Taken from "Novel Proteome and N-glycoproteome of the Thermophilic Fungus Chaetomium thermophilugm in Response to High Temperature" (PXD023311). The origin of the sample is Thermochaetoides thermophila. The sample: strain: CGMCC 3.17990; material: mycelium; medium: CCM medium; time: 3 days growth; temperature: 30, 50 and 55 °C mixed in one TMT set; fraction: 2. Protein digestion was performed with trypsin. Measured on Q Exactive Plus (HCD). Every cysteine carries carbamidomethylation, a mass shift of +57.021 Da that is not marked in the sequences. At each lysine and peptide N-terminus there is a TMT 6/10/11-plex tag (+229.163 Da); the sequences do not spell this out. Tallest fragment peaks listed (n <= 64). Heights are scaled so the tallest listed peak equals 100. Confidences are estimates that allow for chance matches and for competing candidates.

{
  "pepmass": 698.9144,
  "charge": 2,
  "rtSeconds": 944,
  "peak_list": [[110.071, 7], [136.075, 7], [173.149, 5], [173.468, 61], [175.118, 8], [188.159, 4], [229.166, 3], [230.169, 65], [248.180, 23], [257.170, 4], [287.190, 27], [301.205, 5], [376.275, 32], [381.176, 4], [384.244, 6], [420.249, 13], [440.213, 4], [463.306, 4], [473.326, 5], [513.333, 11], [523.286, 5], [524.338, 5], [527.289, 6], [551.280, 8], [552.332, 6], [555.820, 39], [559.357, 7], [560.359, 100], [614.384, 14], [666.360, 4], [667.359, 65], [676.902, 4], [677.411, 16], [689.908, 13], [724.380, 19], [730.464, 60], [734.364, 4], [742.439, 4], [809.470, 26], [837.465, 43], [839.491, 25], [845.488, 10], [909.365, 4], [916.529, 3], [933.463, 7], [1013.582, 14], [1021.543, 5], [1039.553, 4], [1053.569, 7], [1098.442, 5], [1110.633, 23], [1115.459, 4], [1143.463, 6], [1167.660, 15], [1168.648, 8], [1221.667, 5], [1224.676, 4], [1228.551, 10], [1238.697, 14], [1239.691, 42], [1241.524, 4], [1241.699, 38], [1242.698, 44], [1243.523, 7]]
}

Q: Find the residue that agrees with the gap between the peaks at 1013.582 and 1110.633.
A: Here the gap is 97.051, a match for proline (P) with its residue mass of 97.053.

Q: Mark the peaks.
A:
- y1, 376.275
- y2, 463.306
- y3, 560.359
- y5, 730.464
- y6, 845.488
- y7, 916.529
- y8, 1013.582
- y9, 1110.633
- y9^2, 555.820
- b1, 287.190
- b2, 384.244
- b4, 552.332
- b5, 667.359
- b6, 724.380
- b7, 837.465
- b9, 1021.543
- a4, 524.338
- a7, 809.470
- precursor-H2O^2, 689.908
- internal-PPAD, 381.176
- internal-PPADGI, 551.280
- cleaved tag, 230.169

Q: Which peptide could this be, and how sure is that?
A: GPPADGIPSK
Probability correct: 99%

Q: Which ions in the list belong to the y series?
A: y1, y2, y3, y5, y6, y7, y8 and y9.